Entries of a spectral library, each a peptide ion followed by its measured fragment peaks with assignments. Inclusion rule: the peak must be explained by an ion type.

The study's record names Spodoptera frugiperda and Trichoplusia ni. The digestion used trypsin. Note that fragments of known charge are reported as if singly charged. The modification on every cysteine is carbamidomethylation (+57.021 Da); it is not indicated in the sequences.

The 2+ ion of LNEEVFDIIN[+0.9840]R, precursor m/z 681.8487
120.081 1.000 "Imm-F"
175.119 0.350 "y1"
201.124 0.132 "EV-CO internal"
211.108 0.102 "b2-NH3"
216.098 0.063 "NE-CO internal"
228.135 0.156 "b2"
229.118 0.078 "EV internal"
244.092 0.081 "NE internal"
290.146 0.242 "y2"
373.136 0.061 "NEE internal"
516.315 0.197 "y4"
631.345 0.072 "y5"
778.411 0.228 "y6"
877.477 0.158 "y7"
1006.518 0.109 "y8"
1135.562 0.099 "y9"
Assignment confidence: 99%

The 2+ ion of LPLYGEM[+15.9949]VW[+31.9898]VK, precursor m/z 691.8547
129.103 0.218 "y1-H2O"
130.087 0.130 "y1-NH3"
136.076 0.314 "Imm-Y"
147.113 0.242 "y1"
183.149 1.000 "a2"
211.144 0.812 "b2"
246.181 0.059 "y2"
324.228 0.095 "b3"
334.107 0.074 "GEM[+15.9949] internal"
374.208 0.098 "PLY internal"
433.176 0.055 "GEM[+15.9949]V internal"
447.226 0.176 "y3-NH3"
464.253 0.122 "y3"
563.321 0.091 "y4"
646.357 0.096 "y5-CH4SO"
832.419 0.282 "y7-CH4SO"
896.418 0.268 "y7"
995.484 0.446 "y8-CH4SO"
1059.481 0.381 "y8"
1108.567 0.215 "y9-CH4SO"
1172.564 0.111 "y9"
1205.621 0.090 "y10-CH4SO"
1269.619 0.091 "y10"
Assignment confidence: 90%

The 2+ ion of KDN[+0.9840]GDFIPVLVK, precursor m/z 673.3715
120.081 0.101 "Imm-F"
129.102 1.000 "y1-H2O"
130.086 0.402 "y1-NH3"
147.113 0.683 "y1"
169.134 0.179 "PV-CO internal"
197.129 0.336 "PV internal"
226.119 0.115 "b2-H2O"
228.171 0.074 "y2-H2O"
244.129 0.130 "b2"
246.181 0.428 "y2"
288.083 0.075 "DN[+0.9840]G internal"
310.212 0.446 "IPV internal"
359.156 0.103 "b3"
359.265 0.240 "y3"
403.110 0.099 "DN[+0.9840]GD internal"
409.280 0.146 "PVLV internal"
435.151 0.080 "N[+0.9840]GDF internal"
513.194 0.064 "b5-H2O"
531.204 0.127 "b5"
555.387 0.549 "y5"
678.273 0.201 "b6"
763.362 0.143 "a7"
773.345 0.071 "b7-H2O"
774.333 0.088 "b7-NH3"
791.356 0.852 "b7"
888.410 0.152 "b8"
959.482 0.076 "a9"
987.471 0.405 "b9"
1100.562 0.157 "b10"
1102.612 0.057 "y10"
1217.640 0.089 "y11"
1345.739 0.102 "p"
Assignment confidence: 98%

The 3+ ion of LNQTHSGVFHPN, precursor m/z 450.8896
110.072 0.824 "Imm-H"
120.081 0.085 "Imm-F"
133.061 0.081 "y1"
211.106 0.060 "b2-NH3"
213.087 0.147 "y2-NH3"
225.098 0.051 "HS internal"
228.134 0.053 "b2"
230.114 1.000 "y2"
239.114 0.053 "TH internal"
243.109 0.083 "NQ internal"
285.135 0.061 "FH internal"
349.162 0.041 "y3-H2O"
367.171 0.055 "y3"
514.240 0.044 "y4"
670.329 0.060 "y6"
757.363 0.129 "y7"
876.406 0.053 "y8-H2O"
894.422 0.126 "y8"
995.468 0.052 "y9"
1106.510 0.043 "y10-NH3"
1220.551 0.048 "y11-NH3"
Assignment confidence: 99%

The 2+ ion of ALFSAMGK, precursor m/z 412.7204
120.081 1.000 "Imm-F"
129.102 0.171 "y1-H2O"
130.086 0.055 "y1-NH3"
147.113 0.099 "y1"
157.134 0.368 "a2"
185.128 0.073 "b2"
204.134 0.138 "y2"
288.134 0.095 "FSA-H2O internal"
306.144 0.054 "FSA internal"
335.174 0.101 "y3"
406.211 0.065 "y4"
493.244 0.097 "y5"
640.312 0.150 "y6"
Assignment confidence: 99%